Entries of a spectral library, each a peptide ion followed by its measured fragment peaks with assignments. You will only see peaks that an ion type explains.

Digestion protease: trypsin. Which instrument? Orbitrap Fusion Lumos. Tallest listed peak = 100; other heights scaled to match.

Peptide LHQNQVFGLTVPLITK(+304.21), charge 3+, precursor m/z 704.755
(120.0805,28) F immonium|(305.2142,25) tag ion|(324.2279,11) int(PLI)|(379.2074,11) b3|(438.2979,11) y5^2|(451.3193,49) y1|(552.3669,100) y2|(621.3105,21) b5|
(665.4512,60) y3|(720.3766,48) b6|(778.5330,16) y4|(867.4468,29) b7|(875.5872,72) y5|(1037.5511,12) b9|(1120.5870,29) b10-H2O|(1219.6627,11) b11-H2O
Match probability: 0.99